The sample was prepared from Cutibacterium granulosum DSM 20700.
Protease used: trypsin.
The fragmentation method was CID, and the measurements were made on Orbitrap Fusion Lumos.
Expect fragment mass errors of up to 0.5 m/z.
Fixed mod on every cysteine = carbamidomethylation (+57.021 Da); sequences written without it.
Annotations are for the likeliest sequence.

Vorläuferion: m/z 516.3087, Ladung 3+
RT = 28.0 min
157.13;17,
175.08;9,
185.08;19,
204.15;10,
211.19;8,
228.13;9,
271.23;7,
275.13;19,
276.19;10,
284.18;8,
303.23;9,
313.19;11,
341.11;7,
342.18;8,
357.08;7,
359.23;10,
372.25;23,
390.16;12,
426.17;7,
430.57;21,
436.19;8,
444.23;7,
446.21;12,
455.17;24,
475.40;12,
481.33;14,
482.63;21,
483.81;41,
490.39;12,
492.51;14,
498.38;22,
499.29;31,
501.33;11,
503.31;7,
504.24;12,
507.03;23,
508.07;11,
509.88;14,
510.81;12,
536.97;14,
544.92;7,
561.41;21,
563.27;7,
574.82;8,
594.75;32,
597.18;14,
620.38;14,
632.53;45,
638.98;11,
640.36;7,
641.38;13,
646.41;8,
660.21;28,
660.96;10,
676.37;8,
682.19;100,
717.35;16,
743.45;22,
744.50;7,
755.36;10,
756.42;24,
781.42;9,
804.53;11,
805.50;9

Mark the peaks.
175.08 [y1 +R] | 490.39 [y4 +SVE] | 646.41 [y6 +GV] | 743.45 [y7 +P] | 372.25 [y7^2+] | 436.19 [y8^2+ +K] | 561.41 [y10^2+ +HL] | 597.18 [y11^2+ +A] | 632.53 [y12^2+ +A] | 682.19 [y13^2+ +V] | 185.08 [b2 +AI] | 284.18 [b3 +V] | 426.17 [b5 +AA] | 563.27 [b6 +H] | 676.37 [b7 +L] | 804.53 [b8 +K] | 483.81 [y9-H2O^2+] | 157.13 [a2 or y1-H2O] | 744.50 [y7 iso1]

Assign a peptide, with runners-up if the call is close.
#1 AIVAAHLKPGVSVER: 0.99

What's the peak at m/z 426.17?
Ion: b5. m/z: 426.17. Corresponds to the first 5 residues (AIVAA), charge 1+.